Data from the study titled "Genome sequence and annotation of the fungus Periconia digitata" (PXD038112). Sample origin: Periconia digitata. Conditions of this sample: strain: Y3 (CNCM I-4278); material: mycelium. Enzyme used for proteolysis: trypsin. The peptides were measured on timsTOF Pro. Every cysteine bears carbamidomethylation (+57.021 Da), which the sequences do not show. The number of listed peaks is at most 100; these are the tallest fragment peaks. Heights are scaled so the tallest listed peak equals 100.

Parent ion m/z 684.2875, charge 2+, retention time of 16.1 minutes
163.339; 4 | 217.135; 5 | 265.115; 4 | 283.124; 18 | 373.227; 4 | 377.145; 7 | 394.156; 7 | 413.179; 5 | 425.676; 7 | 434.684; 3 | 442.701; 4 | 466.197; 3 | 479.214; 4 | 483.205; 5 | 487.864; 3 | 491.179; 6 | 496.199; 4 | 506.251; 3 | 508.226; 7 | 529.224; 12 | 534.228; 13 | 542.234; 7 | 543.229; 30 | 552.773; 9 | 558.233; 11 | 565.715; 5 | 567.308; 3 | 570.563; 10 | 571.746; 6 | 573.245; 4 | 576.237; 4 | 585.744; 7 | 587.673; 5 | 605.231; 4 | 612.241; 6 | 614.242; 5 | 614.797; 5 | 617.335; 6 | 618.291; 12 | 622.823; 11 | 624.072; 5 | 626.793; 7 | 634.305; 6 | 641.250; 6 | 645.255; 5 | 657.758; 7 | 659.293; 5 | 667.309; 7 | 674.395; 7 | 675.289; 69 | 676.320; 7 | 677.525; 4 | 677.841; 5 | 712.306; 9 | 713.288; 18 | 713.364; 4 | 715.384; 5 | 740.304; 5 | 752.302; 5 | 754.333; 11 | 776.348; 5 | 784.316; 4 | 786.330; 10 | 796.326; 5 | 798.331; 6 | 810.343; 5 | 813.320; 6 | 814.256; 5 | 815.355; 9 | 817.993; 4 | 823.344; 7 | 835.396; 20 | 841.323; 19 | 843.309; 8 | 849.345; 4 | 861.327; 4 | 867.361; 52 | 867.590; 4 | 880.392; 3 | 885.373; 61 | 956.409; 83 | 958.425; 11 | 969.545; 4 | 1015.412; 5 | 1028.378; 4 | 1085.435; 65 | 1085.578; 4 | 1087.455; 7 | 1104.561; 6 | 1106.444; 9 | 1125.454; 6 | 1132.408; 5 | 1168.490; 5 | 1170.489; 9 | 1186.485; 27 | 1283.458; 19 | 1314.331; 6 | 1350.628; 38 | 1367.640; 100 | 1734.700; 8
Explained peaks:
a2	217.135
y2-H2O	265.115
y2	283.124
y3-H2O	394.156
y4	483.205
b10-H2O(2+)	534.228
b10(2+)	543.229
b5	612.241
precursor-H2O(2+)	675.289
b6	713.288
b7-H2O	796.326
b8-H2O	867.361
b8	885.373
b9	956.409
b11-H2O	1168.490
Proposed peptide: MIHDDTTAAETY - 99%
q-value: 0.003
Protein's organism: Periconia digitata
Peptide ends: one end was not made by the enzyme